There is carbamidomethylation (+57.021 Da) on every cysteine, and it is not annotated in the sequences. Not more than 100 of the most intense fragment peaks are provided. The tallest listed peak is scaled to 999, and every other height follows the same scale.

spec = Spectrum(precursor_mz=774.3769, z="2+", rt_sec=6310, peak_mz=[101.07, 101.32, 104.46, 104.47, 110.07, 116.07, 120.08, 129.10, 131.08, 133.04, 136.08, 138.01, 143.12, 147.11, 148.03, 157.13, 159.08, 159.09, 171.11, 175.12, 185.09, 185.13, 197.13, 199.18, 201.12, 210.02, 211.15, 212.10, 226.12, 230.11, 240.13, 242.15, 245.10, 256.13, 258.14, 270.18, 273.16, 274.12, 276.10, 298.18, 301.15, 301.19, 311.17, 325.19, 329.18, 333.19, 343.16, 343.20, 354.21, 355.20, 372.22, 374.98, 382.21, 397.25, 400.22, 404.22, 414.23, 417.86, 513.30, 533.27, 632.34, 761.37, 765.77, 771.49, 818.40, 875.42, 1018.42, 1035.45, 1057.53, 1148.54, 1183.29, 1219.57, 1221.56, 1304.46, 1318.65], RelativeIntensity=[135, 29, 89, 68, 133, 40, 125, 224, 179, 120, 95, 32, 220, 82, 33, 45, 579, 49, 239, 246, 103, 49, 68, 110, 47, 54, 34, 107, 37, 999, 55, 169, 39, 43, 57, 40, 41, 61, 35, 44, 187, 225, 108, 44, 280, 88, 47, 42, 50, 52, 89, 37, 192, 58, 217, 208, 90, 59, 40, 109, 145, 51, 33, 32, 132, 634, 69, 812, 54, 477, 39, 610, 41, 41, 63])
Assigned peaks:
175.12 → y1
333.19 → y3
404.22 → y4
533.27 → y5
632.34 → y6
818.40 → y8
875.42 → y9
1035.45 → y10
1148.54 → y11
1219.57 → y12
1318.65 → y13
159.08 → b2
230.11 → b3
329.18 → b4
400.22 → b5
513.30 → b6
1018.42 → y10-NH3
212.10 → b3-H2O
311.17 → b4-H2O
382.21 → b5-H2O
131.08 → a2
301.19 → a4
372.22 → a5
143.12 → internal AV-CO
157.13 → internal AL-CO
171.11 → internal AV
185.13 → internal AL
242.15 → internal AAV
274.12 → internal LC
343.16 → internal GGEV
133.04 → imm(C(cam))
Putative IDs:
- SAAVALCGGEVEAGTR, almost certain
Theoretical neutral mass: 1546.7410 Da; Precursor error: -1.1 ppm; Bond coverage: 12 of 15; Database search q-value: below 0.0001; Source protein: 3-hydroxyacyl-CoA dehydrogenase, NAD binding domain protein (L490_1573, A0ABR4RGH4); Precursor neutral mass: 1546.739 Da; Order not shown by the fragments: S1-A2, G9-E10, G14-T15

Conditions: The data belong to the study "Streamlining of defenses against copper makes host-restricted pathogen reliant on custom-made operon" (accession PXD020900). Derived from Bordetella bronchiseptica. Sample conditions: material: cells; medium: Stainer-Scholte medium. The protease used was trypsin. Mass spectrometer: Q Exactive.